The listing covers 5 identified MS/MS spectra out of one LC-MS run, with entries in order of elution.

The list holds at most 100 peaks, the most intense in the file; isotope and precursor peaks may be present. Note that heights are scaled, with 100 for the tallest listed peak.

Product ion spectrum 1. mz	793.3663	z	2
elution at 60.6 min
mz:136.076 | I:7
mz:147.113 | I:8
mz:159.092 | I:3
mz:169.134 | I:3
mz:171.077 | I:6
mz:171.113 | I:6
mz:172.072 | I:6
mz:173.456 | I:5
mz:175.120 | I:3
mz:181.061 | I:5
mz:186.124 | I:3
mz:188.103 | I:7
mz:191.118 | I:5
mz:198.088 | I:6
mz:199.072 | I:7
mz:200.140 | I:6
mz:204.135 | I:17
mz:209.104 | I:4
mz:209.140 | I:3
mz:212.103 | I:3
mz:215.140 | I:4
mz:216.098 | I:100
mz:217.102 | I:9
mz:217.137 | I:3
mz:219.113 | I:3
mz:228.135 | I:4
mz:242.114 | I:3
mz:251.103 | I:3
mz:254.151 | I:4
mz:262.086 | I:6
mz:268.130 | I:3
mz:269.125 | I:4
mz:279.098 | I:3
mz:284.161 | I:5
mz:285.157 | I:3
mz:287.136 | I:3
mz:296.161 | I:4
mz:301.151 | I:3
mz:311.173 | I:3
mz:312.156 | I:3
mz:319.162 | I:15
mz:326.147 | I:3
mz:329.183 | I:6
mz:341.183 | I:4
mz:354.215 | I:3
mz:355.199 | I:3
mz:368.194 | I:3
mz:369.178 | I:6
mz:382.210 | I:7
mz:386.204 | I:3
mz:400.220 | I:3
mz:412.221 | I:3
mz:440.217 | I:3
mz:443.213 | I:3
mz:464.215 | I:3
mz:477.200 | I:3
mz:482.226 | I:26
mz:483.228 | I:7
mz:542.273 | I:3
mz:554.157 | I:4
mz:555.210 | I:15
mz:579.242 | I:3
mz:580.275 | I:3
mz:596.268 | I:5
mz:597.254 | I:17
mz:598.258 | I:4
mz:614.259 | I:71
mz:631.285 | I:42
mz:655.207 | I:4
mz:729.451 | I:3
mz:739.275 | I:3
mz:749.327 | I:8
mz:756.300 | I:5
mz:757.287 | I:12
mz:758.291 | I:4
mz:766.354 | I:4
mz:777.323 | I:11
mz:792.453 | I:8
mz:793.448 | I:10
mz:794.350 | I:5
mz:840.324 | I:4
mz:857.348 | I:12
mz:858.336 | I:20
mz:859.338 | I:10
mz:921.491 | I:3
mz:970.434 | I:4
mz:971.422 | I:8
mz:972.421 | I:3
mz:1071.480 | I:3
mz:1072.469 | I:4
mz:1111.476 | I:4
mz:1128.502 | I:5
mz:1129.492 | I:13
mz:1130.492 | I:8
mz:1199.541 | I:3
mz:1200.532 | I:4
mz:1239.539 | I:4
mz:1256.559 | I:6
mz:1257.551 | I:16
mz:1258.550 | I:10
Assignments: 136.076 (imm Y); 147.113 (y1); 171.113 (int IG); 186.124 (y2-H2O); 188.103 (a2); 198.088 (b2-H2O); 199.072 (b2-NH3); 200.140 (int NI-CO); 204.135 (y2); 215.140 (int TI); 216.098 (b2); 217.102 (b2 M+1); 228.135 (int NI); 251.103 (int N(deam)Y-CO); 262.086 (int TC(cam)); 279.098 (int N(deam)Y); 285.157 (int NIG); 287.136 (int GAGT); 301.151 (y3-H2O); 311.173 (b3-H2O); 312.156 (b3-NH3); 319.162 (y3); 329.183 (b3); 368.194 (b4-H2O); 369.178 (b4-NH3); 386.204 (b4); 440.217 (b5-NH3); 464.215 (y4-H2O); 477.200 (y8-H2O++); 482.226 (y4); 483.228 (y4 M+1); 554.157 (int C(cam)N(deam)YD); 579.242 (y5-H2O); 597.254 (y5); 598.258 (y5 M+1); 739.275 (y6-H2O); 757.287 (y6); 758.291 (y6 M+1); 840.324 (y7-H2O); 858.336 (y7); 859.338 (y7 M+1); 971.422 (y8); 972.421 (y8 M+1); 1072.469 (y9); 1111.476 (y10-H2O); 1129.492 (y10); 1130.492 (y10 M+1); 1200.532 (y11); 1239.539 (y12-H2O); 1257.551 (y12); 1258.550 (y12 M+1)
Putative peptide: TNIGAGTITC(cam)N(deam)YDGK [98%]
Calculated monoisotopic mass: 1584.7090 Da | Species: Fusobacterium nucleatum | Residues the ladder does not order: T1-N2

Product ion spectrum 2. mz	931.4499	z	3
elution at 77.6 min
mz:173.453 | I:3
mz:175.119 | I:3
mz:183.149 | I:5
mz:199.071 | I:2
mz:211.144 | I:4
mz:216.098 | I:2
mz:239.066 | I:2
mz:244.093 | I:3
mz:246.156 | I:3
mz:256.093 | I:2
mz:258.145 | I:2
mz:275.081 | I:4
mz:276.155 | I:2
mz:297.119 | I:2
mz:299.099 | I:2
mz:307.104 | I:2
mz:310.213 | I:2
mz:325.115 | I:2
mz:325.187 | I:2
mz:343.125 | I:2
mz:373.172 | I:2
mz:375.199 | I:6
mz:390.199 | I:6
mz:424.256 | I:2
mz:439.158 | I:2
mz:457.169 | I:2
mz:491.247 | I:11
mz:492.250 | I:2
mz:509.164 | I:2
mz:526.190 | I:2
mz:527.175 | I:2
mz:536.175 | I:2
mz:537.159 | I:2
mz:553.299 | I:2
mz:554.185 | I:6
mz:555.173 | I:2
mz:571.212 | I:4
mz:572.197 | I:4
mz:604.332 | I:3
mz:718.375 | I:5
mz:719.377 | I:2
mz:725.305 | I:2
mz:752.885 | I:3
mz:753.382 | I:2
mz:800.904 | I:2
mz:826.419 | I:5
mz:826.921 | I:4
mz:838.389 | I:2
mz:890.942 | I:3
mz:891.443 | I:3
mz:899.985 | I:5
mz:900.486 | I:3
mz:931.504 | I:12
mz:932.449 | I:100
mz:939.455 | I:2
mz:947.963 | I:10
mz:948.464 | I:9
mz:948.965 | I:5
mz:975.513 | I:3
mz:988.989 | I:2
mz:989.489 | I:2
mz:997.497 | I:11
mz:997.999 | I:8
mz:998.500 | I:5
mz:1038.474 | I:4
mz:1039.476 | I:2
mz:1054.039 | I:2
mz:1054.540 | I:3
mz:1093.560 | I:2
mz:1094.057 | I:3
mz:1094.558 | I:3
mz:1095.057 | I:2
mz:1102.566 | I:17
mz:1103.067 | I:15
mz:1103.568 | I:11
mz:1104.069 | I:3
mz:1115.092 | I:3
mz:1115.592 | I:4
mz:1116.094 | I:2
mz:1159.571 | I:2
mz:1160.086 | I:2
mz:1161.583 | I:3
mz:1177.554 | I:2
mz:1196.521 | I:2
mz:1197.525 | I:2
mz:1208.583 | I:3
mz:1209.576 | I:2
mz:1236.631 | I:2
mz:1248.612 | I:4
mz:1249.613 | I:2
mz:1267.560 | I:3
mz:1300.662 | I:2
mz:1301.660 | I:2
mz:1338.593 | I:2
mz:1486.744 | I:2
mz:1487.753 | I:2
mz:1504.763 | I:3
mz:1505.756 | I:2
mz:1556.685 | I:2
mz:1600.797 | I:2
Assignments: 183.149 (int PI-CO); 211.144 (int PI); 216.098 (int TN); 244.093 (int NE); 256.093 (b3-H2O); 258.145 (y2-H2O); 276.155 (y2); 310.213 (int PIV); 325.187 (int NPI); 343.125 (b4-H2O); 373.172 (y3-NH3); 390.199 (y3); 424.256 (int NPIV); 457.169 (b5-H2O); 491.247 (y4); 492.250 (y4 M+1); 553.299 (int PIVNE); 571.212 (b6-H2O); 572.197 (b6-NH3); 604.332 (y5); 718.375 (y6); 719.377 (y6 M+1); 752.885 (y15++); 753.382 (y15++ M+1); 826.419 (y16++); 826.921 (y16++ M+1); 890.942 (y17++); 891.443 (y17++ M+1); 939.455 (y18-NH3++); 947.963 (y18++); 948.464 (y18++ M+1); 948.965 (y18++ M+2); 975.513 (y9); 988.989 (y19-NH3++); 989.489 (y19-NH3++ M+1); 997.497 (y19++); 997.999 (y19++ M+1); 998.500 (y19++ M+2); 1054.039 (y20++); 1054.540 (y20++ M+1); 1093.560 (y21-H2O++); 1094.057 (y21-NH3++); 1094.558 (y21-NH3++ M+1); 1095.057 (y21-NH3++ M+2); 1102.566 (y21++); 1103.067 (y21++ M+1); 1103.568 (y21++ M+2); 1104.069 (y21++ M+3); 1161.583 (y11); 1248.612 (y12); 1249.613 (y12 M+1); 1486.744 (y15-H2O); 1487.753 (y15-H2O M+1); 1504.763 (y15); 1505.756 (y15 M+1)
Putative peptide: EGSSNNPIVNEFGGK(me)SGEGTVNITNEK [85%]
Calculated monoisotopic mass: 2791.3260 Da | Species: Fusobacterium nucleatum | Residues the ladder does not order: E1-N6, G13-K15, G17-E18, G19-V21, E26-K27

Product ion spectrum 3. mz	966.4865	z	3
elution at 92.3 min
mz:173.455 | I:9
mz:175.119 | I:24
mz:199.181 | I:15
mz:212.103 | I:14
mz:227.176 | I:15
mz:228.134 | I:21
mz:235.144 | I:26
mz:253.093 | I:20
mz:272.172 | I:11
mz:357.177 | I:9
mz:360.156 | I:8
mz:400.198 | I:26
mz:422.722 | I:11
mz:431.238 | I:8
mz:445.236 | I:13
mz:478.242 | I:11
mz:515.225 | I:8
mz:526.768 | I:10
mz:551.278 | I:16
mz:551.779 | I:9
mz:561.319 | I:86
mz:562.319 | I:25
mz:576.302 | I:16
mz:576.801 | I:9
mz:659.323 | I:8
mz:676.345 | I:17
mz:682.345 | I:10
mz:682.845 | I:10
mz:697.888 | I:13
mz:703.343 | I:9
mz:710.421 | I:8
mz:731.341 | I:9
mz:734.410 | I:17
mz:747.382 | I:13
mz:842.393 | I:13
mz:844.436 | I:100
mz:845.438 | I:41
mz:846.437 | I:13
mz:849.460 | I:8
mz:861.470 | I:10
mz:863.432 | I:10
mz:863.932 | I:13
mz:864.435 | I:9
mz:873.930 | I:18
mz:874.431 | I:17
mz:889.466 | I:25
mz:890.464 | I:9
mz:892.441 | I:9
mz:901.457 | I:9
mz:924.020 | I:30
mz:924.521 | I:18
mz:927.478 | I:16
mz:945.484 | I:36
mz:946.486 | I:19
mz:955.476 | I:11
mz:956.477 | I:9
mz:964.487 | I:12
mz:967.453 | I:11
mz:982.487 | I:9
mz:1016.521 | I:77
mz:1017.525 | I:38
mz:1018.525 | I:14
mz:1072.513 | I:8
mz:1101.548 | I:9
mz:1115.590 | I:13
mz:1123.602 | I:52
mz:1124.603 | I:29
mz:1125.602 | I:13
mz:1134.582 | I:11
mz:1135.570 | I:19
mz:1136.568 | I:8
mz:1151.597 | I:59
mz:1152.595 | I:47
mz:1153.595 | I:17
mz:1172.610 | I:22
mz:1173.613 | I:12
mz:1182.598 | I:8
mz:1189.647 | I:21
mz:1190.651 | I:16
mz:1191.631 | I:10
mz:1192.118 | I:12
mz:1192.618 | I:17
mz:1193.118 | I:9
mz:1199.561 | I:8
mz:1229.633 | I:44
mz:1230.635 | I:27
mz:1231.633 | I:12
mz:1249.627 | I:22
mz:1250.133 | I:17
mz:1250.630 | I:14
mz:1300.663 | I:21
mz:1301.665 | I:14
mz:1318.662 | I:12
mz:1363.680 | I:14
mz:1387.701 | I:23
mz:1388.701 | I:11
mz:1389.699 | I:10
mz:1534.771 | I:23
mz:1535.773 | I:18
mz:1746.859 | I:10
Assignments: 175.119 (y1); 228.134 (int GVA); 235.144 (a2); 253.093 (int HD); 360.156 (int PN(deam)F); 400.198 (b3); 422.722 (y8++); 478.242 (b8++); 515.225 (b4); 526.768 (b9++); 561.319 (y5); 562.319 (y5 M+1); 576.302 (b10++); 576.801 (b10++ M+1); 659.323 (y6-NH3); 676.345 (y6); 682.345 (b12++); 682.845 (b12++ M+1); 747.382 (y7); 842.393 (b7); 844.436 (y8); 845.438 (y8 M+1); 846.437 (y8 M+2); 873.930 (y18++); 874.431 (y18++ M+1); 927.478 (y9-H2O); 945.484 (y9); 946.486 (y9 M+1); 955.476 (b8); 956.477 (b8 M+1); 1016.521 (y10); 1017.525 (y10 M+1); 1018.525 (y10 M+2); 1115.590 (y11); 1123.602 (a10); 1124.603 (a10 M+1); 1125.602 (a10 M+2); 1151.597 (b10); 1152.595 (b10 M+1); 1153.595 (b10 M+2); 1172.610 (y12); 1173.613 (y12 M+1); 1192.118 (y24++); 1192.618 (y24++ M+1); 1193.118 (y24++ M+2); 1229.633 (y13); 1230.635 (y13 M+1); 1231.633 (y13 M+2); 1249.627 (y25++); 1250.133 (y25++ M+1); 1250.630 (y25++ M+2); 1300.663 (y14); 1301.665 (y14 M+1); 1363.680 (b12); 1387.701 (y15); 1388.701 (y15 M+1); 1389.699 (y15 M+2); 1534.771 (y16); 1535.773 (y16 M+1); 1746.859 (y18)
Putative peptide: YVHDNGRLPVPN(deam)FSAGGVATPADAALMR [99%]
Calculated monoisotopic mass: 2896.4290 Da | Species: Fusobacterium nucleatum | Residues the ladder does not order: Y1-H3, N5-R7, P11-N12, A24-M27

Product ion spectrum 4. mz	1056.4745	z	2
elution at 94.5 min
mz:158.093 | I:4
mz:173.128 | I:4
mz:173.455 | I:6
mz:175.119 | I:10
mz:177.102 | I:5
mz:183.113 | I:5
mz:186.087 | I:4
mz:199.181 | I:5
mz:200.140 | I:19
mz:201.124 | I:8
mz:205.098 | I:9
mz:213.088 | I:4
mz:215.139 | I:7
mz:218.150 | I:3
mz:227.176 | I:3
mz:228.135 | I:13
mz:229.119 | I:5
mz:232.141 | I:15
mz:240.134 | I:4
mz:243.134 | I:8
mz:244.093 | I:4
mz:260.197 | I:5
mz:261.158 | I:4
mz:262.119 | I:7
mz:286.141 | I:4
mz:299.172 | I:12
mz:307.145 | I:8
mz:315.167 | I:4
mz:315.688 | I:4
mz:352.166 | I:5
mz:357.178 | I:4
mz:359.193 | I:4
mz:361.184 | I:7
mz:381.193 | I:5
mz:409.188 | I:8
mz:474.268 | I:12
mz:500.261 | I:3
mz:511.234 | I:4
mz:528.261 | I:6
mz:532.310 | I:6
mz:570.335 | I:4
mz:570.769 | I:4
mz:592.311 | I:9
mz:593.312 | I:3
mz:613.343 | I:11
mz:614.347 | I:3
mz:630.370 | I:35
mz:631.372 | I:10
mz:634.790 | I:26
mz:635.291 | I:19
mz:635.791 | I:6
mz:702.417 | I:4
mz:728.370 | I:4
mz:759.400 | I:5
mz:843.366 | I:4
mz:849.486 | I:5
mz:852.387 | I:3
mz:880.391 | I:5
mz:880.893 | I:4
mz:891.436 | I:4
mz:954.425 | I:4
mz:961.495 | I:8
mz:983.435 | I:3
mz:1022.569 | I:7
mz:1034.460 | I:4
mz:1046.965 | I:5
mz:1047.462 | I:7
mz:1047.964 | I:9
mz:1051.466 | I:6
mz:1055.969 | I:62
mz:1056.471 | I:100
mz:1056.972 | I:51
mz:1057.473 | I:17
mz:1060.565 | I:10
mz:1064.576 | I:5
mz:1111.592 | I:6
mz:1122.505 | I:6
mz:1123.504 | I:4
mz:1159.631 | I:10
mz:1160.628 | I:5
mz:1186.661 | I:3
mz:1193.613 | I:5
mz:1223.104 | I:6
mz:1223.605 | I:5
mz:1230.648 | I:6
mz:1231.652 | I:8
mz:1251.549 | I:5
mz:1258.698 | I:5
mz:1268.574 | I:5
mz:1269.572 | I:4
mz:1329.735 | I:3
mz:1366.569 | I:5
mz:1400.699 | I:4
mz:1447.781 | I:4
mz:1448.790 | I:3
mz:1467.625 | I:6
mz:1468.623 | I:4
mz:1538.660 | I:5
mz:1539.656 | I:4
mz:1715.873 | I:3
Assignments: 158.093 (y1-NH3); 175.119 (y1); 177.102 (a2); 205.098 (b2); 232.141 (y2); 262.119 (int GFG); 352.166 (b3); 361.184 (y3); 381.193 (a4); 409.188 (b4); 500.261 (y4-NH3); 613.343 (y5-NH3); 614.347 (y5-NH3 M+1); 630.370 (y5); 631.372 (y5 M+1); 634.790 (y10++); 635.291 (y10++ M+1); 635.791 (y10++ M+2); 728.370 (y6-NH3); 843.366 (b8); 880.391 (y15++); 880.893 (y15++ M+1); 891.436 (y7-NH3); 1046.965 (precursor-H2O++); 1047.462 (precursor-NH3++); 1047.964 (precursor-NH3++ M+1); 1051.466 (y8-NH3); 1055.969 (precursor++); 1056.471 (precursor++ M+1); 1056.972 (precursor++ M+2); 1057.473 (precursor++ M+3); 1122.505 (y9-NH3); 1123.504 (y9-NH3 M+1); 1251.549 (y10-NH3); 1268.574 (y10); 1269.572 (y10 M+1); 1366.569 (y11-NH3); 1467.625 (y12-NH3); 1468.623 (y12-NH3 M+1); 1538.660 (y13-NH3); 1539.656 (y13-NH3 M+1)
Putative peptide: FGFGFATDEAC(cam)YDIREGR selected as M+1 [99%]
Calculated monoisotopic mass: 2109.9214 Da | Species: Fusobacterium nucleatum | Residues the ladder does not order: F1-G2, F5-D8, E9-D13, I14-R15

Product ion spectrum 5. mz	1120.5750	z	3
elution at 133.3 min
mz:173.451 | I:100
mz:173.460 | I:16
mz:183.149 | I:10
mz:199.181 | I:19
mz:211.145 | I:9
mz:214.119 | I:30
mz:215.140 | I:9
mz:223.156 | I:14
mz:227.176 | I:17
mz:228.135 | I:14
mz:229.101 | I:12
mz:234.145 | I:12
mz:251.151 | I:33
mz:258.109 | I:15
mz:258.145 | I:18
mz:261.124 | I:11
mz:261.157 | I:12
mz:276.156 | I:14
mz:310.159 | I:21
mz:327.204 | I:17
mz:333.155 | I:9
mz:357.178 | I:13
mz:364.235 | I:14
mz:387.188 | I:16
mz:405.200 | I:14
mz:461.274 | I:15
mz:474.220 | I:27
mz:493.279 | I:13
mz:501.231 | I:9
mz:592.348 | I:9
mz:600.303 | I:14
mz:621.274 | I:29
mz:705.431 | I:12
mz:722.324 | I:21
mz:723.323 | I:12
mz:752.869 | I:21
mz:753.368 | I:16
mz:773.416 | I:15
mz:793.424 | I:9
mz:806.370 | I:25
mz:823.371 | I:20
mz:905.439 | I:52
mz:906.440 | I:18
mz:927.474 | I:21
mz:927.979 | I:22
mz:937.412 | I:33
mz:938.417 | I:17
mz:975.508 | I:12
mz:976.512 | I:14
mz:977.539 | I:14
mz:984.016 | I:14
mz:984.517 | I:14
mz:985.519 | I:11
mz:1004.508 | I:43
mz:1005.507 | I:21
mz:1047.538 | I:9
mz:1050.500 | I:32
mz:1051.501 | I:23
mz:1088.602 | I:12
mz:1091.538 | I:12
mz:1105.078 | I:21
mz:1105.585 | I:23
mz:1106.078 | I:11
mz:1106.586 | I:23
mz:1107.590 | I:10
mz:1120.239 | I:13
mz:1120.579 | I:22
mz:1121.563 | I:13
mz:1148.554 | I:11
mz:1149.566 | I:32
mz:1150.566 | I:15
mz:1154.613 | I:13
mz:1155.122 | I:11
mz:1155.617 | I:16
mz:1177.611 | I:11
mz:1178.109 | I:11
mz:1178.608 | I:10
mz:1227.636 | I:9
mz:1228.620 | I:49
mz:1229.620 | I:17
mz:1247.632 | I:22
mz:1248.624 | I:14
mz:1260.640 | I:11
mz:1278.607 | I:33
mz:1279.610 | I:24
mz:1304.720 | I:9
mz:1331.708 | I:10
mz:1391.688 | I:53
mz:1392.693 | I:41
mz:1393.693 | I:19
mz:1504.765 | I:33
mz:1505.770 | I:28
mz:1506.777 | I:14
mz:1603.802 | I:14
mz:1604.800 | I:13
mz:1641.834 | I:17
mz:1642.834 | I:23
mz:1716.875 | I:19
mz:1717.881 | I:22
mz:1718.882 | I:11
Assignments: 199.181 (int LI-CO); 223.156 (int IH-CO); 227.176 (int LI); 228.135 (int VQ); 229.101 (b4-NH3++); 251.151 (int IH); 258.109 (int QE); 258.145 (y2-H2O); 276.156 (y2); 327.204 (int VLN); 333.155 (int GGFA); 357.178 (int VQE); 364.235 (int IHL); 387.188 (y3-H2O); 405.200 (y3); 474.220 (b4); 493.279 (int HLIE); 621.274 (y5); 722.324 (y6); 723.323 (y6 M+1); 752.869 (b15++); 753.368 (b15++ M+1); 806.370 (b8); 823.371 (y7); 905.439 (b9); 906.440 (b9 M+1); 927.474 (b18++); 927.979 (b18++ M+1); 937.412 (y8); 938.417 (y8 M+1); 975.508 (b19-NH3++); 976.512 (a10); 984.016 (b19++); 984.517 (b19++ M+1); 1004.508 (b10); 1005.507 (b10 M+1); 1047.538 (y18-NH3++); 1050.500 (y9); 1051.501 (y9 M+1); 1091.538 (b11); 1105.078 (b21++); 1105.585 (b21++ M+1); 1106.078 (b21++ M+2); 1106.586 (b21++ M+3); 1148.554 (b12); 1149.566 (y10); 1150.566 (y10 M+1); 1154.613 (b22++); 1155.122 (b22++ M+1); 1155.617 (b22++ M+2); 1177.611 (y21++); 1178.109 (y21++ M+1); 1178.608 (y21++ M+2); 1247.632 (b13); 1278.607 (y11); 1279.610 (y11 M+1); 1391.688 (y12); 1392.693 (y12 M+1); 1393.693 (y12 M+2); 1504.765 (y13); 1505.770 (y13 M+1); 1506.777 (y13 M+2); 1603.802 (b16); 1604.800 (b16 M+1); 1641.834 (y14); 1642.834 (y14 M+1); 1716.875 (b17); 1717.881 (b17 M+1); 1718.882 (b17 M+2)
Putative peptide: KTEDGGFAVVSGVQEVIHLIEVLNTTSEEEK selected as M+2 [99%]
Calculated monoisotopic mass: 3356.6987 Da | Species: Fusobacterium nucleatum | Residues the ladder does not order: K1-D4, G5-A8, Q14-E15, S27-E28, E30-K31

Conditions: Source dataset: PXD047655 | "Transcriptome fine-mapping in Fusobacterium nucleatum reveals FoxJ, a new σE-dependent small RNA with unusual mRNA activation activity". This sample is of Fusobacterium nucleatum subsp. nucleatum ATCC 23726 origin. The sample: strain: ATCC 23726; material: cells; genome: NZ_CP028109.1. Peptides were produced with trypsin as the protease. Instrument used: Orbitrap Fusion. Fragmentation used: HCD.